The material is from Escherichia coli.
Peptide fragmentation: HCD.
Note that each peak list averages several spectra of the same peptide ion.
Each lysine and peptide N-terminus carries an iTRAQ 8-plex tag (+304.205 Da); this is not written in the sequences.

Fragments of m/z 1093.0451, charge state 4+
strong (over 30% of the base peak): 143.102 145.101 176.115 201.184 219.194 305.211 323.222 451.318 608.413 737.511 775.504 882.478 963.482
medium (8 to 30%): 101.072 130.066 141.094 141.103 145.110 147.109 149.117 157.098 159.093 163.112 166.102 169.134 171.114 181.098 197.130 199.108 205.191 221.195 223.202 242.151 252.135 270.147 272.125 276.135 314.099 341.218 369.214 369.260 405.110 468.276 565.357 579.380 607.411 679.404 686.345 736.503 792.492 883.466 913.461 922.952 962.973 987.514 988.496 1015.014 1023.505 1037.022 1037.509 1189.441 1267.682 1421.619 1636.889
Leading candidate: YSMPVPMMNIIN(+0.98)GGEHADNNVDIQEFMIQPVGAK, probability 40%; alternatively YSMPVPMMN(+0.98)IINGGEHADNNVDIQEFMIQPVGAK, probability 10%; alternatively YSMPVPMMNIINGGEHADN(+0.98)NVDIQEFMIQPVGAK, probability 5%; alternatively YSMPVPMMNIINGGEHADNN(+0.98)VDIQEFMIQPVGAK, probability 5%; alternatively anything else, probability 40%
Annotation (top candidate): y1 at 451.318, y5 at 775.504, whole tag at 305.211, b5 at 882.478, immonium Q at 101.072, b3 at 686.345, y3 at 579.380, b1 at 468.276